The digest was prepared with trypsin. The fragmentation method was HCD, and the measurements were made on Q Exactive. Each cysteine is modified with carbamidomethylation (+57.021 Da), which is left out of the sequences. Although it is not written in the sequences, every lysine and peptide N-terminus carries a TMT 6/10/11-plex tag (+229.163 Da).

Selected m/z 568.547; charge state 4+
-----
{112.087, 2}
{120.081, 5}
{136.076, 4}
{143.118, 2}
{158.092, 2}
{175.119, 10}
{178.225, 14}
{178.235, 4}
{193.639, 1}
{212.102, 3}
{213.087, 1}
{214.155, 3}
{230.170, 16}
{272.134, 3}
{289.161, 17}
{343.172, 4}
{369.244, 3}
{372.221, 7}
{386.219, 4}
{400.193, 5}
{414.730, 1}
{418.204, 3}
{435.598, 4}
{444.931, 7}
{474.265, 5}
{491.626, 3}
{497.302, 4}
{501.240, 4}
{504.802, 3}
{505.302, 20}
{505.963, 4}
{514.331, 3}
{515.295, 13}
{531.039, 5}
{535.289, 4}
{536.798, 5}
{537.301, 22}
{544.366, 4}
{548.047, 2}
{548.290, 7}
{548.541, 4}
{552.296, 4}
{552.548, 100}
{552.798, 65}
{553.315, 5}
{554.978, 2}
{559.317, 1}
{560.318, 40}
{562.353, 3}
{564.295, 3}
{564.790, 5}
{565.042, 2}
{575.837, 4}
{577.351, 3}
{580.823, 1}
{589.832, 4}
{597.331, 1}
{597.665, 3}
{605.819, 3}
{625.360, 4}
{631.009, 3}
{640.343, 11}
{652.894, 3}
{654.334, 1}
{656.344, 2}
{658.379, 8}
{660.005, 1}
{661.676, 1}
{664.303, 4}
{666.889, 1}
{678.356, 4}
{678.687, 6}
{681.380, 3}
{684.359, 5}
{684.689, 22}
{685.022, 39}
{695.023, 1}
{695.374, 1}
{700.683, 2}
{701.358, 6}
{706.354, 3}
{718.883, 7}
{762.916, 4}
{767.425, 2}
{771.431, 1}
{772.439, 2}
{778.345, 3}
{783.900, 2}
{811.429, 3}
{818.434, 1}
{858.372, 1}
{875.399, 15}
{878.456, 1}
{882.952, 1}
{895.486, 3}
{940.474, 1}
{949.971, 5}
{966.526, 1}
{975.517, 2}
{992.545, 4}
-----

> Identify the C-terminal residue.
Arginine [R].

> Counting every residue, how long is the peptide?
Number of residues: 14.

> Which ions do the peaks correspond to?
175.119 is y1 | 289.161 is y2 | 418.204 is y3 | 193.639 is b1²⁺ | 514.331 is b2 | 771.431 is b4 | 386.219 is b4²⁺ | 414.730 is b5²⁺ | 975.517 is b6 | 666.889 is b7²⁺ | 444.931 is b7³⁺ | 772.439 is b9²⁺ | 515.295 is b9³⁺ | 661.676 is b12³⁺ | 158.092 is y1-NH3 | 272.134 is y2-NH3 | 400.193 is y3-H2O | 501.240 is y4-CH4SO | 664.303 is y5-CH4SO | 778.345 is y6-CH4SO | 875.399 is y7-CH4SO | 497.302 is b2-NH3 | 625.360 is b3-NH3 | 811.429 is b5-NH3 | 658.379 is b7-NH3²⁺ | 552.548 is precursor-CH4SO⁴⁺ | 564.295 is precursor-NH3⁴⁺ | 112.087 is immonium R-NH3 | 120.081 is immonium F | 136.076 is immonium Y | 230.170 is cleaved tag | 552.798 is precursor-CH4SO⁴⁺ iso1

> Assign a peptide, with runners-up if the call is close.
{"RQQEGFKPNYM(ox)ENR": "99%"}

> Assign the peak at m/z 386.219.
m/z 386.219 = b4²⁺; the first 4 residues (RQQE), charge 2+.